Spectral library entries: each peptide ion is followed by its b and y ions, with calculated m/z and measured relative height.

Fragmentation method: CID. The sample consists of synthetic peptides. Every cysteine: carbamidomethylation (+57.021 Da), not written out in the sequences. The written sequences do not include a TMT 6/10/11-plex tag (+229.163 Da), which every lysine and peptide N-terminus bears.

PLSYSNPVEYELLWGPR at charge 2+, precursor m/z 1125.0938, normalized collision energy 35
1978.016,0.02 = b_15
1922.965,0.06 = y_16
1920.995,0.05 = b_14
1809.881,0.27 = y_15
1734.915,0.13 = b_13
1722.849,0.23 = y_14
1621.831,0.14 = b_12
1559.785,0.48 = y_13
1508.747,0.19 = b_11
1472.753,0.27 = y_12
1379.704,0.08 = b_10
1358.710,1.00 = y_11
1261.658,0.07 = y_10
1216.641,0.33 = b_9
1162.589,0.18 = y_9
1087.599,0.20 = b_8
1033.547,0.45 = y_8
988.530,0.08 = b_7
961.986,0.03 = y_16++
891.477,0.79 = b_6
870.483,0.10 = y_7
861.928,0.02 = y_14++
777.434,0.25 = b_5
741.441,0.31 = y_6
690.402,0.24 = b_4
628.357,0.07 = y_5
527.339,0.29 = b_3
515.273,0.08 = y_4
440.307,0.23 = b_2
329.193,0.03 = y_3

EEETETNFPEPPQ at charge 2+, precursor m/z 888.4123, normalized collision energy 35
1532.695,0.02 = b_11
1435.643,1.00 = b_10
1417.612,0.03 = y_12
1306.600,0.02 = b_9
1209.547,0.82 = b_8
1159.527,0.01 = y_10
1062.479,0.22 = b_7
1058.479,0.01 = y_9
948.436,0.06 = b_6
929.436,0.06 = y_8
847.388,0.08 = b_5
828.389,0.05 = y_7
718.346,0.02 = b_4
714.346,0.24 = y_6
617.298,0.01 = b_3
567.277,0.41 = y_5
470.225,0.01 = y_4
341.182,0.80 = y_3

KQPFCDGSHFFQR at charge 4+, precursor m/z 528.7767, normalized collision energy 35
758.393,0.04 = b_9++
734.373,0.04 = y_5
715.487,0.07 = b_2
699.306,0.02 = y_11++
689.863,0.21 = b_8++
646.347,0.25 = b_7++
617.836,1.00 = b_6++
603.976,0.09 = b_11+++
597.314,0.32 = y_4
587.428,0.03 = b_1
577.246,0.01 = y_9++
560.323,0.06 = b_5++
554.954,0.04 = b_10+++
509.226,0.06 = y_12+++
505.931,0.28 = b_9+++
497.230,0.29 = y_8++
480.308,0.12 = b_4++
466.540,0.02 = y_11+++
450.246,0.16 = y_3
439.717,0.65 = y_7++
434.189,0.02 = y_10+++
411.206,0.01 = y_6++
367.690,0.18 = y_5++
358.247,0.06 = b_2++
331.823,0.01 = y_8+++
303.178,0.04 = y_2
294.218,0.01 = b_1++
245.463,0.01 = y_5+++
225.627,0.02 = y_3++
175.119,0.02 = y_1

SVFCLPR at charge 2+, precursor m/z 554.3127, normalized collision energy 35
933.507,0.09 = b_6
836.454,1.00 = b_5
791.423,0.31 = y_6
723.370,0.74 = b_4
692.355,0.34 = y_5
563.339,0.18 = b_3
545.286,0.31 = y_4
416.271,0.22 = b_2
385.256,0.08 = y_3
317.202,0.21 = b_1
273.147,0.02 = y_4++
272.172,0.16 = y_2
175.119,0.08 = y_1

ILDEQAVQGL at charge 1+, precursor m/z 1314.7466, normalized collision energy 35
1183.652,0.24 = b_9
1126.631,0.85 = b_8
998.572,1.00 = b_7
972.500,0.01 = y_9
899.504,0.68 = b_6
828.466,0.32 = b_5
700.408,0.15 = b_4
571.365,0.33 = b_3
456.338,0.03 = b_2

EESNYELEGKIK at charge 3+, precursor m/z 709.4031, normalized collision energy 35
1280.584,0.04 = b_9
1274.808,0.03 = y_7
1223.563,0.29 = b_8
1145.766,0.07 = y_6
1094.520,0.12 = b_7
1032.682,0.12 = y_5
981.436,0.44 = b_6
903.639,0.21 = y_4
884.498,0.50 = y_11++
875.967,0.43 = b_11++
852.394,0.19 = b_5
846.618,0.03 = y_3
819.977,1.00 = y_10++
776.461,0.10 = y_9++
719.440,0.04 = y_8++
689.330,0.24 = b_4
637.908,0.12 = y_7++
575.287,0.04 = b_3
573.387,0.74 = y_6++
516.845,0.16 = y_5++
489.360,0.29 = y_2
488.255,0.24 = b_2
452.323,0.90 = y_4++
423.812,0.06 = y_3++
376.276,0.34 = y_1
359.213,0.15 = b_1

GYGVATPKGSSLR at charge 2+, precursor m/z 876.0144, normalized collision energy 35
1576.910,0.28 = b_12
1464.837,0.20 = y_12
1463.826,0.11 = b_11
1376.794,0.13 = b_10
1301.774,0.48 = y_11
1289.762,0.02 = b_9
1244.752,0.17 = y_10
1232.740,0.13 = b_8
1145.684,0.89 = y_9
1074.647,0.57 = y_8
973.599,1.00 = y_7
788.959,0.52 = b_12++
778.430,0.67 = b_6
732.922,0.35 = y_12++
688.901,0.02 = b_10++
677.382,0.67 = b_5
651.391,0.13 = y_11++
622.880,0.07 = y_10++
616.874,0.07 = b_8++
606.345,0.67 = b_4
573.346,0.09 = y_9++
537.827,0.02 = y_8++
519.289,0.17 = y_5
507.276,0.46 = b_3
487.303,0.11 = y_7++
462.267,0.04 = y_4
450.255,0.30 = b_2
375.235,0.02 = y_3
288.203,0.07 = y_2
287.192,0.13 = b_1

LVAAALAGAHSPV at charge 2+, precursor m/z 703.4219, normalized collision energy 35
1191.705,0.02 = b_11
1104.673,0.02 = b_10
967.614,0.14 = b_9
896.577,0.04 = b_8
839.555,0.04 = b_7
768.518,0.04 = b_6
655.434,0.03 = b_5
644.882,0.03 = b_12++
596.356,1.00 = b_11++
584.397,0.01 = b_4
567.289,0.01 = y_6
552.840,0.29 = b_10++
442.323,0.01 = b_2
439.230,0.01 = y_4
343.254,0.01 = b_1
302.171,0.01 = y_3

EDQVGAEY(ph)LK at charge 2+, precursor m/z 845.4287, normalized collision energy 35
1331.645,0.15 = y_9
1314.582,0.26 = b_9
1216.618,0.09 = y_8
1201.498,0.15 = b_8
1088.559,0.25 = y_7
989.491,0.75 = y_6
958.468,0.27 = b_7
932.469,0.16 = y_5
861.432,0.01 = y_4
829.425,0.16 = b_6
758.388,0.23 = b_5
732.389,0.23 = y_3
701.367,0.52 = b_4
602.298,0.44 = b_3
489.360,0.10 = y_2
474.240,1.00 = b_2
376.276,0.37 = y_1
359.213,0.16 = b_1

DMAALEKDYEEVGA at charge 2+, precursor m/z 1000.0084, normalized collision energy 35
1753.872,0.01 = b_11
1654.820,0.05 = y_13
1624.829,0.02 = b_10
1523.779,0.03 = y_12
1452.742,0.05 = y_11
1381.705,0.05 = y_10
1332.723,0.05 = b_8
1268.621,0.06 = y_9
1217.696,0.02 = b_7
1139.578,0.10 = y_8
955.484,0.11 = b_13++
926.974,0.42 = b_12++
877.440,1.00 = b_11++
860.439,0.11 = b_6
812.918,0.29 = b_10++
748.397,0.13 = b_9++
731.396,0.08 = b_5
667.293,0.71 = y_6
618.312,0.17 = b_4
609.352,0.06 = b_7++
547.275,0.10 = b_3
476.238,0.07 = b_2
345.197,0.07 = b_1

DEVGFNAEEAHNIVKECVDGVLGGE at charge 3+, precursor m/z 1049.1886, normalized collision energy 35
1754.855,0.01 = b_14
1717.899,0.06 = y_14
1603.856,0.05 = y_13
1490.772,0.13 = y_12
1428.659,0.04 = b_11
1401.184,0.01 = y_24++
1391.704,0.14 = y_11
1386.189,0.04 = b_21++
1336.663,0.09 = y_23++
1308.144,0.44 = b_19++
1291.600,0.29 = b_10
1287.129,0.04 = y_22++
1258.618,0.03 = y_21++
1250.631,0.14 = b_18++
1220.563,0.23 = b_9
1201.097,0.06 = b_17++
1185.084,0.01 = y_20++
1128.062,0.01 = y_19++
1121.081,0.24 = b_16++
1092.544,0.08 = y_18++
1091.521,0.14 = b_8
1056.560,0.14 = b_15++
963.501,0.06 = y_16++
962.478,0.74 = b_7
927.983,0.05 = y_15++
905.403,0.03 = y_9
891.441,1.00 = b_6
877.931,0.13 = b_14++
828.397,0.41 = b_13++
777.398,0.08 = b_5
771.855,0.62 = b_12++
745.373,0.01 = y_8
714.833,0.08 = b_11++
646.304,0.03 = y_7
630.330,0.05 = b_4
573.308,0.05 = b_3
531.277,0.03 = y_6
474.240,0.05 = b_2
375.187,0.01 = y_4
345.197,0.04 = b_1

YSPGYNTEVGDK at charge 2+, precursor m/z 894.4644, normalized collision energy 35
1412.653,1.00 = b_11
1395.695,0.44 = y_11
1308.663,0.99 = y_10
1297.626,0.05 = b_10
1240.605,0.27 = b_9
1211.611,0.10 = y_9
1154.589,0.08 = y_8
1141.536,0.34 = b_8
1012.494,0.06 = b_7
991.526,0.18 = y_7
911.446,0.09 = b_6
877.483,0.22 = y_6
797.403,0.15 = b_5
776.435,0.11 = y_5
698.351,0.10 = y_11++
654.835,0.08 = y_10++
647.393,0.38 = y_4
634.340,0.07 = b_4
577.318,0.02 = b_3
548.324,0.40 = y_3
491.303,0.05 = y_2
480.266,0.54 = b_2
393.234,0.28 = b_1
376.276,0.90 = y_1